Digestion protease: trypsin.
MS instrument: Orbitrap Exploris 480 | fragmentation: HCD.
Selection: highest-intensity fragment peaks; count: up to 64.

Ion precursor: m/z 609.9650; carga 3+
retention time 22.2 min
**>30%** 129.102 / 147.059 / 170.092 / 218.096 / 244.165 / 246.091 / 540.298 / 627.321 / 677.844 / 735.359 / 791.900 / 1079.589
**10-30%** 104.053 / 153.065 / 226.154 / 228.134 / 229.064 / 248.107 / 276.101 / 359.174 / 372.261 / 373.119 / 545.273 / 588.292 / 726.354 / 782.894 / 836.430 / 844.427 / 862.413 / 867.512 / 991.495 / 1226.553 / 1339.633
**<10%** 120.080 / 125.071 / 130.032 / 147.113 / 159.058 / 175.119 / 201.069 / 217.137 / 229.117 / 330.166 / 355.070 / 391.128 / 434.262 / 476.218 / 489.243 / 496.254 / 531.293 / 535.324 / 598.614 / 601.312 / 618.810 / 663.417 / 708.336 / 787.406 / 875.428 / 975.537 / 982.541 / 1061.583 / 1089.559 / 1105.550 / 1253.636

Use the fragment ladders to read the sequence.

Given a precursor m/z of 609.9650 and a charge of 3+, the neutral mass equals 1826.873 Da.

y series from the C-terminal end, starting value H2O + H+ (19.018):
y1 147.113: +128.095 = K
y2 244.165: +97.052 = P
y3 372.261: +128.096 = K
y4 535.324: +163.063 = Y
y5 663.417: +128.093 = K
y7 867.512: +204.095 = perhaps F + G (order unknown)
y8 982.541: +115.029 = D
y9 1079.589: +97.048 = P
y 1253.636: +174.047 = perhaps A + C, or S + S (order unknown)
From: last y ion; to: whole peptide (MH+); difference: 574.24 = a gap (residues unknown)

From a start of one proton (1.007), the b ions read from the N-terminal end:
b2 246.091: +245.084 = perhaps M + N (order unknown)
b3 359.174: +113.083 = L/I

Across the two ladders, b 359.174 to the complement of y 1253.636: 216.08 = perhaps C + L/I, or D + T, or E + S (order unknown)

From these steps alone: <gap 245.084>L<gap 216.08><gap 174.047>PD<gap 204.095>KYKPK. I and L are not distinguished.

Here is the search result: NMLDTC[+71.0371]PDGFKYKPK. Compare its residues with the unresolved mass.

The gap of 245.084 is NM, calculated 245.083.
The gap of 216.08 is DT, calculated 216.075.
The gap of 174.047 is C[+71.0371], calculated 174.046.
The gap of 204.095 is GF, calculated 204.090.
Total: 1826.870 Da calculated, 1826.873 Da from the precursor.

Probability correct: 0.90
Peaks accounted for:
  104.053 imm(M)
  120.080 imm(F)
  129.102 y1-H2O
  147.113 y1
  218.096 a2
  226.154 y2-H2O
  229.064 b2-NH3
  229.117 int. LD
  244.165 y2
  246.091 b2
  248.107 int. TC[+71.0371]-CO
  276.101 int. TC[+71.0371]
  330.166 int. LDT
  359.174 b3
  372.261 y3
  373.119 int. DTC[+71.0371]-H2O
  391.128 int. DTC[+71.0371]
  434.262 y7^2+
  496.254 int. GFKY
  531.293 y9-H2O^2+
  535.324 y4
  540.298 y9^2+
  545.273 int. PDGFK
  618.810 y10-NH3^2+
  627.321 y10^2+
  663.417 y5
  677.844 y11^2+
  708.336 int. PDGFKY
  726.354 y12-H2O^2+
  735.359 y12^2+
  782.894 y13-H2O^2+
  791.900 y13^2+
  867.512 y7
  982.541 y8
  1061.583 y9-H2O
  1079.589 y9
  1253.636 y10